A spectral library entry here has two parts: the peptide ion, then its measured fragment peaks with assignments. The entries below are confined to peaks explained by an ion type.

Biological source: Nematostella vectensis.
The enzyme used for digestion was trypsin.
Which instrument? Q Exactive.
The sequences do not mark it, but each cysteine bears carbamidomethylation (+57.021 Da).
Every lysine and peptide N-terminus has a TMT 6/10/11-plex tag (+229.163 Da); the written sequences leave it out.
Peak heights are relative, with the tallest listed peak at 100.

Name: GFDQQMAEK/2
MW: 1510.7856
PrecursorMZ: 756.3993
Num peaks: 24
104.052 4 immonium M
120.080 4 immonium F
230.169 100 whole tag
287.190 14 b1
376.274 45 y1
406.263 10 a2
434.258 10 b2
487.306 3 y2-H2O
505.317 13 y2
576.353 20 y3
707.393 19 y4
777.405 10 a5
805.401 26 b5
818.423 4 y5-NH3
835.447 9 y5
908.446 6 a6
936.441 13 b6
946.481 8 y6-NH3
963.509 24 y6
1007.476 15 b7
1078.538 7 y7
1108.521 4 a8
1136.518 17 b8
1225.597 4 y8
P(correct): 99%

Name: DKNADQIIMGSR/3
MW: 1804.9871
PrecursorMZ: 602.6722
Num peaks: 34
101.071 5 immonium Q
104.053 5 immonium M
112.087 8 immonium R-NH3
158.092 13 y1-NH3
175.118 33 y1
230.169 36 whole tag
245.122 4 y2-NH3
302.144 9 y3-NH3
319.171 8 y3
345.196 16 b1
433.185 8 y4-NH3
450.211 13 y4
563.295 18 y5
658.370 5 y6-H2O
674.457 6 a2
676.378 10 y6
702.452 5 b2
786.427 4 y7-H2O
787.410 7 y7-NH3
788.500 7 a3
804.436 49 y7
816.494 13 b3
859.536 12 a4
887.532 9 b4
919.463 6 y8
990.497 5 y9
1002.558 100 b5
1102.621 12 a6
1104.542 6 y10
1130.616 71 b6
1215.704 12 a7
1243.699 42 b7
1356.783 19 b8
1461.798 22 y11
P(correct): 99%

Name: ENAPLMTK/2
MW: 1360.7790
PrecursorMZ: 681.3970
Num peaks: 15
230.169 100 whole tag
331.216 17 a1
359.211 28 b1
376.275 41 y1
445.259 10 a2
473.254 32 b2
477.322 17 y2
516.296 24 a3
544.291 30 b3
608.361 15 y3
754.425 8 b5
818.497 28 y5
885.466 6 b6
889.533 4 y6
1003.578 6 y7
P(correct): 99%

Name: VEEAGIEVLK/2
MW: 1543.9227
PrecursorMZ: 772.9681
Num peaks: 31
102.055 7 immonium E
171.112 4 internal GI
201.086 3 internal EA
230.169 100 whole tag
243.132 3 internal IE
301.242 26 a1
329.237 22 b1
376.274 57 y1
430.284 5 a2
458.280 21 b2
489.358 26 y2
559.326 9 a3
587.322 25 b3
588.424 17 y3
630.364 4 a4
658.357 16 b4
715.378 24 b5
717.467 17 y4
763.960 9 precursor-H2O(2+)
800.465 9 a6
828.463 16 b6
830.552 5 y5
887.569 16 y6
929.510 3 a7
957.504 37 b7
958.608 14 y7
1056.575 24 b8
1087.653 9 y8
1169.656 16 b9
1198.676 4 y9-H2O
1216.693 20 y9
P(correct): 99%

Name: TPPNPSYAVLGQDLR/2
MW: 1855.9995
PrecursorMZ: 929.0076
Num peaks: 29
112.087 2 immonium R-NH3
136.075 7 immonium Y
158.092 2 y1-NH3
175.118 11 y1
212.102 7 internal PN
230.169 40 whole tag
271.175 3 y2-NH3
288.202 45 y2
303.222 19 a1
309.154 11 internal PPN
331.216 39 b1
518.261 2 internal PSYAV
588.309 5 y5
609.826 3 y11(2+)
639.364 6 b4
701.391 5 y6
715.373 2 y13(2+)
800.458 5 y7
871.498 5 y8
1034.561 4 y9
1057.547 3 b8
1121.593 4 y10
1156.615 3 b9
1218.643 24 y11
1332.683 6 y12
1429.736 11 y13
1508.780 3 y14-H2O
1526.790 100 y14
1569.803 3 b13
P(correct): 99%

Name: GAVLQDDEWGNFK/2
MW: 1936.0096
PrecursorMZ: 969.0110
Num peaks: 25
120.081 9 immonium F
230.169 100 whole tag
287.191 13 b1
330.233 14 a2
358.228 31 b2
376.275 42 y1
429.301 18 a3
457.296 41 b3
523.342 16 y2
570.380 23 b4
637.385 8 y3
694.407 21 y4
698.437 11 b5
813.465 25 b6
880.485 19 y5
928.491 27 b7
1009.528 17 y6
1029.536 5 a8
1057.533 17 b8
1124.555 15 y7
1239.580 13 y8
1243.616 6 b9
1367.639 9 y9
1414.675 7 b11
1480.723 11 y10
P(correct): 99%